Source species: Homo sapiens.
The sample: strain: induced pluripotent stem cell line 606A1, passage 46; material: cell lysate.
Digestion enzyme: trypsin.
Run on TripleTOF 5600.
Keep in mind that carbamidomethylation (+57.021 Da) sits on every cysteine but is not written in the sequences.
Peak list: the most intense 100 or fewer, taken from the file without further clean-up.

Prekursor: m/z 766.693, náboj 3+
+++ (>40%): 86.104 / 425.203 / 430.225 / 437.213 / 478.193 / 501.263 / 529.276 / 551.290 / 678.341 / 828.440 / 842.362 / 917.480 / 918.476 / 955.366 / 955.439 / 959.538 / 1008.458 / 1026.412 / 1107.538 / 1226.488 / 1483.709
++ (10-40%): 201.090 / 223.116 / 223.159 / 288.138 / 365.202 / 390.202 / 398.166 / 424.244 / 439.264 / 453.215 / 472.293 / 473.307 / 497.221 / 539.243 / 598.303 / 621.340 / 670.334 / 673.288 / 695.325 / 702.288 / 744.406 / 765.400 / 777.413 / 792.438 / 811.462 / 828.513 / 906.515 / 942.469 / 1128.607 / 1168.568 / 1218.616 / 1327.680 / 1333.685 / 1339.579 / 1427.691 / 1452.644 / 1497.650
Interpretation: NPGVGNGDDEAAELMQQVNVLK
Probability: 0.60
Precursor neutral mass: 2297.057 Da
Interpreted peaks:
| m/z | ion |
|---|---|
| 473.307 | y4 |
| 811.462 | y7-NH3 |
| 955.366 | b10 |
| 959.538 | y8 |
| 1026.412 | b11 |
| 1226.488 | b13 |
| 1339.579 | b14 |